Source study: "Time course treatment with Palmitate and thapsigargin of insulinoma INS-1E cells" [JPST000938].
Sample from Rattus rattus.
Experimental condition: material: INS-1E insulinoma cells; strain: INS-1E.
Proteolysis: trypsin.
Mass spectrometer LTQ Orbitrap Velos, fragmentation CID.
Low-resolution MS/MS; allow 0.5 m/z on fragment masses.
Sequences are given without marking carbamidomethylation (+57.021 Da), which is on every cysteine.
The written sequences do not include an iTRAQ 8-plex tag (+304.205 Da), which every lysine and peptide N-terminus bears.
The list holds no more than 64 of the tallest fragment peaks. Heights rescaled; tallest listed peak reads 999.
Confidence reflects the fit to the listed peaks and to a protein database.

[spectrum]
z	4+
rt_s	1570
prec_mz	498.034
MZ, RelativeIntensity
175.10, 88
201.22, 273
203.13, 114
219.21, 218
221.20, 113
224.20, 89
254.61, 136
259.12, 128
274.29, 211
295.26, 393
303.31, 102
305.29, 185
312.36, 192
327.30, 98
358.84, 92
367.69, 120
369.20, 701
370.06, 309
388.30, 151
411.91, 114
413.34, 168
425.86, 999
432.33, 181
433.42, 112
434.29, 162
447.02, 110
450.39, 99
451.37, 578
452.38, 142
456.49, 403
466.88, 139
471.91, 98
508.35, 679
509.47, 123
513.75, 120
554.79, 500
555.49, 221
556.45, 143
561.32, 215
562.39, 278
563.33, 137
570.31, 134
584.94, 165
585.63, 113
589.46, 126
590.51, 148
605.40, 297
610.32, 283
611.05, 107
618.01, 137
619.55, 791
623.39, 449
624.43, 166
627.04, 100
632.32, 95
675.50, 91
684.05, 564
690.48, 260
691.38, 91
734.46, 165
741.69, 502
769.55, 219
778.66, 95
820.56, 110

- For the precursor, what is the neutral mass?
  In daltons, 1988.107, from (m/z − 1.00728) × 4.

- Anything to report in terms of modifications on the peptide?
  No.

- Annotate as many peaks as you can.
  {"451.37": "y1", "508.35": "y2", "623.39": "y3", "570.31": "y7++", "627.04": "y8++", "369.20": "b1++", "425.86": "b2++", "554.79": "b4++", "619.55": "b5++", "684.05": "b6++", "741.69": "b7++", "605.40": "y3-H2O", "452.38": "y1 isotope", "509.47": "y2 isotope", "624.43": "y3 isotope"}

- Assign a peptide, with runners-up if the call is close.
  KLEEEEDGK
Estimated probability: 99%

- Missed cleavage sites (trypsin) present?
  1; cleavage was missed after K1.

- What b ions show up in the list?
  b1, b2, b4, b5, b6 and b7.

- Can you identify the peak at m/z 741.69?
  m/z 741.69 is identified as b7++, representing the first 7 residues (KLEEEED), charge 2+.

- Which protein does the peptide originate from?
  DNA topoisomerase 1 (Top1, Q9WUL0, Rattus norvegicus), residues 166 to 174.